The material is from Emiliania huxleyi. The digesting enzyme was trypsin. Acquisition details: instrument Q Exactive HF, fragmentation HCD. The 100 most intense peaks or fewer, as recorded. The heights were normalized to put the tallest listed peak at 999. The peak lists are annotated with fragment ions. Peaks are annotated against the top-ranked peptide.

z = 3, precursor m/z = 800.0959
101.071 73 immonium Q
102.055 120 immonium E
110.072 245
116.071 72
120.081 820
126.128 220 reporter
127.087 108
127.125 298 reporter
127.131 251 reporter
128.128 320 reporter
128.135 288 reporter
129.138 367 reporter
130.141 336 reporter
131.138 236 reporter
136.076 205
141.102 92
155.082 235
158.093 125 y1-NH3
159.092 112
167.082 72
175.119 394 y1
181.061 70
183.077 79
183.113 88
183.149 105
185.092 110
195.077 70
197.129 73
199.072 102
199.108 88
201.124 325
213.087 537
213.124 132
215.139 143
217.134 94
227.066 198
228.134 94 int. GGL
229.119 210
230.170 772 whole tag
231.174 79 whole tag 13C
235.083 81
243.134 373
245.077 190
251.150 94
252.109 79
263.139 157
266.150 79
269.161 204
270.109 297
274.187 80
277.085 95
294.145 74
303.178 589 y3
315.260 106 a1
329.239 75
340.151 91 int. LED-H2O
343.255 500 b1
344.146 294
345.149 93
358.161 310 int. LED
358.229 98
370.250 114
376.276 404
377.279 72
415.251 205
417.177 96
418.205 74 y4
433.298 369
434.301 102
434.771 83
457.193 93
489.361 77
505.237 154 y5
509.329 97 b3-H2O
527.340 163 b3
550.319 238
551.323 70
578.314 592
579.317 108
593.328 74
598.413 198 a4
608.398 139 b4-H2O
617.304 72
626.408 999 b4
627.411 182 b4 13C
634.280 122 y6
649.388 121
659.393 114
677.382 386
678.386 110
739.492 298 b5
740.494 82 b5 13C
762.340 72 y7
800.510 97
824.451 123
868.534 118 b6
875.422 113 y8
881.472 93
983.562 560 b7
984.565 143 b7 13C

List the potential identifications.
1. [+229.1629]-LPSVLEDLEAGGLLQESDGAR - 99%

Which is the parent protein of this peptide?
arginine--tRNA ligase (EMIHUDRAFT_430396, R1EKW3), residues 298 to 318 (not unique: other genes encoding it, 1).

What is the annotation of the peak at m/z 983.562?
mz=983.562; ion=b7; description=the first 7 residues (LPSVLED), charge 1+

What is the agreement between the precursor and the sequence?
The computed m/z is 800.0936; the error is therefore +2.9 ppm.